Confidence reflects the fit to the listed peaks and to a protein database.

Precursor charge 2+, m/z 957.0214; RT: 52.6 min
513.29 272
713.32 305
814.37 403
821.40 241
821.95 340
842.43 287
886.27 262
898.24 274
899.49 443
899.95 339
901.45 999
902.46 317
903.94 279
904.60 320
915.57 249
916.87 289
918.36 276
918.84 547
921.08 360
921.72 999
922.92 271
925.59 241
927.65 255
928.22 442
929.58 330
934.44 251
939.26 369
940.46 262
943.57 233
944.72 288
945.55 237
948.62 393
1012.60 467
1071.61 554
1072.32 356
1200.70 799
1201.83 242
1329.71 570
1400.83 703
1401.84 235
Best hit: AAEKLAEEGISAEVINLR
Confidence: near certain
Calculated mass: 1912.0266 Da
Share of listed intensity explained: 54%
Cleavages seen: 10 of 17
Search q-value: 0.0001
Measured neutral mass: 1912.028 Da
Order not shown by the fragments: K4-L5, A12-R18
Fragment assignments: 814.37 y7; 901.45 y8; 1071.61 y10; 1200.70 y11; 1329.71 y12; 1400.83 y13; 821.95 y15²⁺; 886.27 y16²⁺; 921.72 y17²⁺; 513.29 b5; 713.32 b7; 842.43 b8; 899.49 b9; 1012.60 b10; 902.46 y8+i; 1201.83 y11+i; 1401.84 y13+i

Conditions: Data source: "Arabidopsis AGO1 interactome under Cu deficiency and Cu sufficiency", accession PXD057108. This sample is of Arabidopsis thaliana origin. Seedlings grown 12 days on Cu-sufficient or Cu-deficient plates; TST-AGO1 complexes purified on Strep-Tactin XT; short SDS-PAGE, in-gel trypsin digestion, C18 desalting; nanoLC C18 60 min gradient, Orbitrap Fusion positive DDA Top50 with CID ion-trap MS/MS. Experimental condition: strain: Col-0; material: seedlings; time: 12 days growth; extract: Strep-Tactin affinity purification of TST-AGO1 complexes. The digest was prepared with trypsin. Note that the data were acquired on Orbitrap Fusion with CID fragmentation. MS2 resolution: low (0.5 m/z tolerance).